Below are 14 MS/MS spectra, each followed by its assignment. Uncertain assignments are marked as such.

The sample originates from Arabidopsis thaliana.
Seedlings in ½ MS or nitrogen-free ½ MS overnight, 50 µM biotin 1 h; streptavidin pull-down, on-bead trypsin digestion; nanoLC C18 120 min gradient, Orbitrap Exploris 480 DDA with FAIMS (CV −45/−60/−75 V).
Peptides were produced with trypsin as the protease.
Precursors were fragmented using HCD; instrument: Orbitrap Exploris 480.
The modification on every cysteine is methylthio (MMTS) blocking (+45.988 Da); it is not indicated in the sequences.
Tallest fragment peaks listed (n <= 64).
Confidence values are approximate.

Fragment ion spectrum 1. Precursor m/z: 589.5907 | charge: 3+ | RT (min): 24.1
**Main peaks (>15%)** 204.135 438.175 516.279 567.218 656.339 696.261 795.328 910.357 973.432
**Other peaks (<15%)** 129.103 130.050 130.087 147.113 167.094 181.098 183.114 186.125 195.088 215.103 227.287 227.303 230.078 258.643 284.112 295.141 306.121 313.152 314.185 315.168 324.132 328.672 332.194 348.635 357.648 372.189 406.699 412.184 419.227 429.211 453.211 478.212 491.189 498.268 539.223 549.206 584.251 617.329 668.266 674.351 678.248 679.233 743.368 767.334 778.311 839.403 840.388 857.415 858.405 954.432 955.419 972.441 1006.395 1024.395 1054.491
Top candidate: HGENEEVDNS[Dehydrated]GTPSQGK 85%
Measured neutral mass: 1765.750 Da
Matched peaks: b6 (696.26), y5 (516.28), b5 (567.22), b4 (438.18), b7 (795.33), y2 (204.14), b8 (910.36), y7-18 (656.34), y10 (972.44), y8^2 (372.19), b2 (195.09), y10-17 (955.42), a6 (668.27), y4 (419.23), y8 (743.37), y1-18 (129.10), y9 (857.42), b6-17 (679.23), y7 (674.35), int VD (215.10), y5^2 (258.64), a7 (767.33), b6-18 (678.25), y3 (332.19), b3 (324.13), b5^2 (284.11), y5-18 (498.27), y7-18^2 (328.67), b9 (1024.40), y3-17 (315.17), a5 (539.22), y9-17 (840.39), y1 (147.11), y6 (617.33), int PSQ-18 (295.14), b5-18 (549.21), y10-17^2 (478.21), y9^2 (429.21), y10-18 (954.43), int PSQ (313.15), b6^2 (348.64), b3-18 (306.12), int DN (230.08), y3-18 (314.19), y9-18 (839.40), y1-17 (130.09), y2-18 (186.13), y11-17 (1054.49), a2 (167.09), b9-18 (1006.40)

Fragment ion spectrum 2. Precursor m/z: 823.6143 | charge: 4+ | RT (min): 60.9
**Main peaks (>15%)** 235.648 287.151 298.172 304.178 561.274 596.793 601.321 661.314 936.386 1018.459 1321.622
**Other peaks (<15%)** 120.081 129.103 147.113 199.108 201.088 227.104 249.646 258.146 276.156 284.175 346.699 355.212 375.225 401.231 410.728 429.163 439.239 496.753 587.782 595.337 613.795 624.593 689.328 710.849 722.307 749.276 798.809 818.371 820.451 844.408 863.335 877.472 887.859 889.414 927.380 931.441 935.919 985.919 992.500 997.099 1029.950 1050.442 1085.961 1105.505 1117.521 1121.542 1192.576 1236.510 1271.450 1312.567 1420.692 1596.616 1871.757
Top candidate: FRPPPPQGDEAEVPESDMGQSSSNEPEVEK + a sodium ion in place of a proton (+21.982 Da) (site open) 90%
Measured neutral mass: 3290.428 Da
Matched peaks: y17^2 (936.39), b2 (304.18), b2-17 (287.15), y5 (601.32), b12^2 (661.31), b11^2 (596.79), b12 (1321.62), b5^2 (298.17), b10^2 (561.27), y18^2 (985.92), b4^2 (249.65), b13^2 (710.85), b7 (820.45), b17^2 (935.92), int EP (227.10), y2 (276.16), b9 (992.50), y10 (1105.51), y19^2 (1050.44), y20^2 (1085.96), y17-18^2 (927.38), y3 (375.23), int EA (201.09), y1 (147.11), b13 (1420.69), imm. F (120.08), b9^2 (496.75), b10 (1121.54), y16^2 (887.86), b7^2 (410.73), y2-18 (258.15), b11-18^2 (587.78), b3 (401.23), y8 (931.44), b5 (595.34), y23^2 (1236.51), int EP-28 (199.11), y17 (1871.76), b8 (877.47), b6^2 (346.70), b11 (1192.58), y1-18 (129.10), b19^2 (1029.95), y7 (844.41), b8^2 (439.24)

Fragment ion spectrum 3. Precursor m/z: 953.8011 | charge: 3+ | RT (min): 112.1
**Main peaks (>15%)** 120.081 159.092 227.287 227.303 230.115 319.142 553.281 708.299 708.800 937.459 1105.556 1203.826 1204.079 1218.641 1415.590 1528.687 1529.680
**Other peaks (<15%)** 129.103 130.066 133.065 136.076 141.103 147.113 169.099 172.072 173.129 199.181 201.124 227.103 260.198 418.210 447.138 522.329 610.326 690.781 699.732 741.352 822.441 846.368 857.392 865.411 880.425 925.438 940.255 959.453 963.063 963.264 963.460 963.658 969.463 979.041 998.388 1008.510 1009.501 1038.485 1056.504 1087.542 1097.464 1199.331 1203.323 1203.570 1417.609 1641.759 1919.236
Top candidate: NGFVWHDLSEDDLILPAN[Deamidated]GNEYVLK 98%
Measured neutral mass: 2858.381 Da
Matched peaks: y10 (1105.56), b12 (1415.59), imm. F (120.08), b13+i (1529.68), b12^2+i (708.80), y10^2 (553.28), b13 (1528.69), b12^2 (708.30), y8 (937.46), imm. W (159.09), y11 (1218.64), b3 (319.14), b8 (969.46), int PA-28 (141.10), y9 (1008.51), y7 (822.44), y1-18 (129.10), b14 (1641.76), imm. Y (136.08), y1 (147.11), b6 (741.35), int PA (169.10), y10-18 (1087.54), int SEDD (447.14), b9 (1056.50), y2 (260.20), b2 (172.07), b9-18 (1038.49), y4 (522.33), b4 (418.21), int LS (201.12), int LS-28 (173.13)

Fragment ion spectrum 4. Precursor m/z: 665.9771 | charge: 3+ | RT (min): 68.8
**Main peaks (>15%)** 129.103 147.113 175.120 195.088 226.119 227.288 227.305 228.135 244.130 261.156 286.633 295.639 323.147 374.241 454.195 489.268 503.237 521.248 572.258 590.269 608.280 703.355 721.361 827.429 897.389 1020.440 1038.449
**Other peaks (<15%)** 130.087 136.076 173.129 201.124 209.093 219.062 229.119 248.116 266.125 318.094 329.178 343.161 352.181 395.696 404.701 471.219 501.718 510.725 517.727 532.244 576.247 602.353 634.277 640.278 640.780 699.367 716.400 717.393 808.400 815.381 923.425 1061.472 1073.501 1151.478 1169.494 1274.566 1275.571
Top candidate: HGAGPTSLSDDMQ[Ammonia-loss]NLDINK 60%; alternatively HGAGPTSLSDDMQN[Ammonia-loss]LDINK 15%
The peaks do not settle the modification site.
Measured neutral mass: 1994.909 Da
Matched peaks (first sequence): y1-18 (129.10), b7-18 (590.27), b7 (608.28), y2 (261.16), b11 (1038.45), b8 (721.36), b4 (323.15), b7-18^2 (295.64), b6 (521.25), b6-18 (503.24), y3 (374.24), int AGP (226.12), b2 (195.09), int NL (228.14), b8-18 (703.36), y7 (827.43), y4 (489.27), int Q[Ammonia-loss]NLD (454.20), y1 (147.11), y2-17 (244.13), b11-18 (1020.44), int SL (201.12), y5 (602.35), b11-18^2 (510.73), y6 (716.40), b10 (923.43), int SL-28 (173.13), int SDD (318.09), b12 (1169.49), b8-18^2 (352.18), int LD (229.12), b9 (808.40), b12-18 (1151.48), b3-18 (248.12), int NLD (343.16), b9-18^2 (395.70), y9 (1073.50), y1-17 (130.09), y6-17 (699.37), b9^2 (404.70), b3 (266.13), b12-18^2 (576.25)

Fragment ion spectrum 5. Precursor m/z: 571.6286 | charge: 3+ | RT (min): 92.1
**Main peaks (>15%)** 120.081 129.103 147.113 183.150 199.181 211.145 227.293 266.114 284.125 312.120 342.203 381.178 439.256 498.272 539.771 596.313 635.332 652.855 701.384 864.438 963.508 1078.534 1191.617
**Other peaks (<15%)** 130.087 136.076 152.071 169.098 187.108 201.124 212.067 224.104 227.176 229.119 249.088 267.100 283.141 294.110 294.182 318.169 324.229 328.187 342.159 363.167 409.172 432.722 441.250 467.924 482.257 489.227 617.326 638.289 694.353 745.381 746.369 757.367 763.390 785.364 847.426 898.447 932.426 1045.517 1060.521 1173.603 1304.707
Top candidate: DN[Ammonia-loss]VPLIDVTQHGFFK 65%
Measured neutral mass: 1711.864 Da
Matched peaks: a3 (284.13), b10 (1078.53), int PL-28 (183.15), int PL (211.15), y7 (864.44), int LI-28 (199.18), y10^2 (596.31), y10 (1191.62), a4 (381.18), y11^2 (652.86), y4 (498.27), y1-18 (129.10), y8 (963.51), b3 (312.12), y9^2 (539.77), y1 (147.11), y12^2 (701.38), int LID (342.20), int PLID (439.26), imm. F (120.08), y2 (294.18), y1-17 (130.09), int LI (227.18), y6 (763.39), b4 (409.17), y6-17 (746.37), y11 (1304.71), int ID (229.12), y7^2 (432.72), y8^2 (482.26), y12^3 (467.92), int PLI (324.23), int HGFF (489.23), y10-18 (1173.60), y5^2 (318.17), int VT (201.12), y3 (441.25), int HGF (342.16), int IDV (328.19), b6-18 (617.33), b3-18 (294.11)

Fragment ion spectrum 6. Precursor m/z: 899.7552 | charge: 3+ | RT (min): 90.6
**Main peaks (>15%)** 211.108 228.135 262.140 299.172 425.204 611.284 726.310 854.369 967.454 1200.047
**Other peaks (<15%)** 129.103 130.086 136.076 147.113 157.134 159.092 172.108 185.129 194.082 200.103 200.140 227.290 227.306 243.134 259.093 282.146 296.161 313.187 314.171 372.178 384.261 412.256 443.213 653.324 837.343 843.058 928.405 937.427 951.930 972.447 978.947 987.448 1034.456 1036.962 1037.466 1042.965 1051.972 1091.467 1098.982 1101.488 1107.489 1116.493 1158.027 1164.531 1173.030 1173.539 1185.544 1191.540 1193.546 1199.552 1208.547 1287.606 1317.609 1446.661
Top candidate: VQALEEANNDLENK[Hex]IQDWYDK 70%
Measured neutral mass: 2696.244 Da
Matched peaks: b2 (228.14), b3 (299.17), b2-17 (211.11), y4 (611.28), y3 (425.20), y6 (854.37), y2 (262.14), y7 (967.45), y5 (726.31), y18^2 (1200.05), int AL (185.13), int AL-28 (157.13), y1 (147.11), y1-18 (129.10), int QA (200.10), int LE (243.13), b4 (412.26), imm. W (159.09), int ALE (314.17), a2 (200.14), y14^2 (978.95), a4 (384.26), imm. Y (136.08), int EE (259.09), y1-17 (130.09), y18-17^2 (1191.54), int ALEE (443.21), int QAL (313.19), y6-17 (837.34), int QA-28 (172.11), int ALE-18 (296.16), b3-17 (282.15), int LEE (372.18)

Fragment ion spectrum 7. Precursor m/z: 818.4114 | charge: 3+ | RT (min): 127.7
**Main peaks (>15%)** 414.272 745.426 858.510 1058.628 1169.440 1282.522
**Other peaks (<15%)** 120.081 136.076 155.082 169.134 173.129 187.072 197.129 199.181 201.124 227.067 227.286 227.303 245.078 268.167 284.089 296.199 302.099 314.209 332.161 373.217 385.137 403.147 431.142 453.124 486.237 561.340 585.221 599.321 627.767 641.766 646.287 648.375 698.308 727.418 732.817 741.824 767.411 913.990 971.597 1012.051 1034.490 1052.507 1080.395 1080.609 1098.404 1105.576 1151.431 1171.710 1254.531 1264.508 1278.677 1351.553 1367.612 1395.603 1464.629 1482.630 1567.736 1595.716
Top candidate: EDGEPVGYNDALISILPSFPGIK, carrying a sodium ion in place of a proton (+21.982 Da) at an undetermined site 90%
Measured neutral mass: 2452.212 Da
Matched peaks: y7 (745.43), y4 (414.27), y8 (858.51), y10 (1058.63), b12 (1282.52), b11 (1169.44), y7^2 (373.22), y19^2 (1012.05), b14-18 (1464.63), int GE (187.07), b2-18 (227.07), int PV-28 (169.13), y9 (971.60), y5 (561.34), int IS (201.12), b11-18 (1151.43), y6 (648.38), b12-18 (1264.51), a12 (1254.53), int LIS-18 (296.20), int IS-28 (173.13), b10 (1098.40), y17^2 (913.99), b14 (1482.63), int PSFPGI (599.32), y11 (1171.71), b15 (1595.72), b10-18 (1080.40), b13 (1395.60), imm. F (120.08), imm. Y (136.08), b3 (302.10), int PG (155.08), a13 (1367.61), b4 (431.14), int PV (197.13), int PGI (268.17), b3-18 (284.09), int LIS (314.21), b2 (245.08), a15 (1567.74), y7-18 (727.42), int PSFPG (486.24), a4 (403.15), int PSF (332.16)

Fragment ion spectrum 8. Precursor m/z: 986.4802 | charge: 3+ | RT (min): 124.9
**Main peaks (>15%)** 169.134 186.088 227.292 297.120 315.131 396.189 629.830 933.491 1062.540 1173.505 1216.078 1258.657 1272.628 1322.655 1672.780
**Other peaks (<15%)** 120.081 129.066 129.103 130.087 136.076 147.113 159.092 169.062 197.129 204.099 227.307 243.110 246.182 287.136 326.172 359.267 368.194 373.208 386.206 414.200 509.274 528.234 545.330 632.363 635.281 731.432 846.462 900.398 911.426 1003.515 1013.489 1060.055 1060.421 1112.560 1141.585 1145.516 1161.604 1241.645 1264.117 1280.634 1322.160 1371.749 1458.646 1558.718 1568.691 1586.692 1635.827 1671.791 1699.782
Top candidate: EGQVLCYIEQLGGQIPVESDVSGEIVK and a sodium ion in place of a proton (+21.982 Da), position not fixed by the fragments 90%
Measured neutral mass: 2956.419 Da
Matched peaks: y12 (1258.66), b3 (315.13), b3-18 (297.12), y10 (1062.54), y12^2 (629.83), y22^2 (1216.08), y23^2 (1272.63), int PV-28 (169.13), int GQ (186.09), b4-18 (396.19), y9 (933.49), y24^2+i (1322.66), y6 (632.36), int PV (197.13), b4 (414.20), b14 (1586.69), b15 (1699.78), a15 (1671.79), y19^2 (1003.52), y7 (731.43), y11 (1161.60), b5-18 (509.27), y1 (147.11), y2 (246.18), y21^2 (1141.59), a4 (386.21), int PVE (326.17), y20^2 (1060.06), y1-18 (129.10), b14-18 (1568.69), b2-18 (169.06), y8 (846.46), int GGQ (243.11), imm. Y (136.08), int PVESD (528.23), y24^2 (1322.16), y1-17 (130.09), y3 (359.27), y23-17^2 (1264.12), a3 (287.14), b13 (1458.65), y13 (1371.75), y5 (545.33)

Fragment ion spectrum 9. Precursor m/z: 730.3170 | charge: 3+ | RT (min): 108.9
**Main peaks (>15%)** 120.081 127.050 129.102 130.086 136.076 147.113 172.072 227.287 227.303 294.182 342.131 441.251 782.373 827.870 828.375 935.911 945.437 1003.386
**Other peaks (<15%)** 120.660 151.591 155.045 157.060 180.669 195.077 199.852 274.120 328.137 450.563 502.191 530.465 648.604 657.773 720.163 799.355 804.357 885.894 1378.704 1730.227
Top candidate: GNFTDGPYEIQYPEDFFK with a sodium ion in place of a proton (+21.982 Da); the site is not settled 90%
Measured neutral mass: 2187.929 Da
Matched peaks: y6 (782.37), imm. F (120.08), imm. Y (136.08), b2 (172.07), y13^2+i (828.38), y7 (945.44), y1-18 (129.10), b9 (1003.39), y13^2 (827.87), int PED (342.13), y15^2 (935.91), y1 (147.11), y2 (294.18), y1-17 (130.09), y3 (441.25), b2-17 (155.05)

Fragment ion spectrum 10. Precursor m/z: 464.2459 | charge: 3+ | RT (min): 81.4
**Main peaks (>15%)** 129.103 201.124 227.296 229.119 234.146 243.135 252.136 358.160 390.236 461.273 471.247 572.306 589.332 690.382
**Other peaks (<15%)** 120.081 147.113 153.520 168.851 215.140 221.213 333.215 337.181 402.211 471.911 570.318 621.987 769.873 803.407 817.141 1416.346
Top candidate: none found
Measured neutral mass: 1389.716 Da

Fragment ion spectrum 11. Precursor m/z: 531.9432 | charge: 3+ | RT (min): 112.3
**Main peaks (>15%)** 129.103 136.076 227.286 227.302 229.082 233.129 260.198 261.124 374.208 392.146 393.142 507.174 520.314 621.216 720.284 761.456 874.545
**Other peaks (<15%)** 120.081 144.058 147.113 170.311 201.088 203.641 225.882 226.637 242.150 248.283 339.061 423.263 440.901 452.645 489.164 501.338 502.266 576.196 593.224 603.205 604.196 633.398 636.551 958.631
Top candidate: [Delta:H(2)C(2)]-SDYDNVIGALPYLK 90%
Measured neutral mass: 1592.808 Da
Matched peaks: y4 (520.31), y7 (761.46), b5 (621.22), b4 (507.17), b2 (229.08), int PY (261.12), b6 (720.28), imm. Y (136.08), y2 (260.20), int LPY (374.21), b3 (392.15), y8 (874.55), int YDN (393.14), y1-18 (129.10), int PY-28 (233.13), y5 (633.40), a5 (593.22), y1 (147.11), int IGA (242.15), b4-18 (489.16), y3 (423.26), b5-18 (603.21), b5-17 (604.20), a2 (201.09)

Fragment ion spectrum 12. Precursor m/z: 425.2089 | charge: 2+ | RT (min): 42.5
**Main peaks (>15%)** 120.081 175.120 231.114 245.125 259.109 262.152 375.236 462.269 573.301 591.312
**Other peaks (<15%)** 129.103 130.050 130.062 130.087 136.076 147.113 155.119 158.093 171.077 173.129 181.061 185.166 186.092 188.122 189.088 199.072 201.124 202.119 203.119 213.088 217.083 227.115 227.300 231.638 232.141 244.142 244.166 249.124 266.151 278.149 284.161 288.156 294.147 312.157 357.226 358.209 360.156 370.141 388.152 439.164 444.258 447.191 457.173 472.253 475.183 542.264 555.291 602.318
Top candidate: [Glu->pyro-Glu]-EFESISR 75%
Measured neutral mass: 848.403 Da
Matched peaks: a2 (231.11), y2 (262.15), y4 (462.27), imm. F (120.08), y5-18 (573.30), y5 (591.31), y3 (375.24), b2 (259.11), y1 (175.12), y2-17 (245.13), int ES-18 (199.07), int SI-28 (173.13), b3 (388.15), y4-18 (444.26), y1-17 (158.09), b4-18 (457.17), int SI (201.12), int ES (217.08), b4 (475.18), int ES-28 (189.09), a3 (360.16), y2-18 (244.14), y3-18 (357.23), y3-17 (358.21), a4 (447.19), int SIS (288.16), b3-18 (370.14), y4^2 (231.64)

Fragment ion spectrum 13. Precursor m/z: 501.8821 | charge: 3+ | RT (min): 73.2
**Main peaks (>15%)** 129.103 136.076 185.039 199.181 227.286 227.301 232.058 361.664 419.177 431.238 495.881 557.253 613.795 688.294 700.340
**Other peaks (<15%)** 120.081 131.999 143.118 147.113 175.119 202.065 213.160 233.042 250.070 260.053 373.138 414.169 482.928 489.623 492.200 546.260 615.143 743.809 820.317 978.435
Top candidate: QCLIYDGPDANAR, carrying a sodium ion in place of a proton (+21.982 Da) at an undetermined site 90%
Measured neutral mass: 1502.624 Da
Matched peaks: y10^2 (557.25), y11^2 (613.80), p-18^3 (495.88), y12^2 (688.29), y7 (700.34), y4 (431.24), imm. Y (136.08), y8^2 (419.18), b2-18 (260.05), y1 (175.12), b3-18 (373.14), y8-17 (820.32), y9-17^2 (492.20), a2 (250.07), y5 (546.26)

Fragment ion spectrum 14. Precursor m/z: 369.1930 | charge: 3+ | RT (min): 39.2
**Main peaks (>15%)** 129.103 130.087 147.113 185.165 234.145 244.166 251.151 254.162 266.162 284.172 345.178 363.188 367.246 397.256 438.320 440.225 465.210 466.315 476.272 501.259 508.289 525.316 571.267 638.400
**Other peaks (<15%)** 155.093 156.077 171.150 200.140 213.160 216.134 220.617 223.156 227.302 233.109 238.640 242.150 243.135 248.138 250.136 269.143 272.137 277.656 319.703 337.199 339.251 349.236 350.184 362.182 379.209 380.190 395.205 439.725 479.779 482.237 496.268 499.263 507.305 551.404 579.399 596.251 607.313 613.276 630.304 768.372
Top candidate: NLRN[Deamidated]MLESK 95%
Measured neutral mass: 1104.557 Da
Matched peaks: y2 (234.15), y1-18 (129.10), y3-18 (345.18), y1 (147.11), y4 (476.27), y1-17 (130.09), y3 (363.19), b5 (630.30), y5 (607.31), b4 (499.26), b4-17 (482.24), y2-18 (216.13), a2 (200.14), y7^2 (439.73), y4^2 (238.64), y8^2 (496.27), b5-17 (613.28), b4^2 (250.14)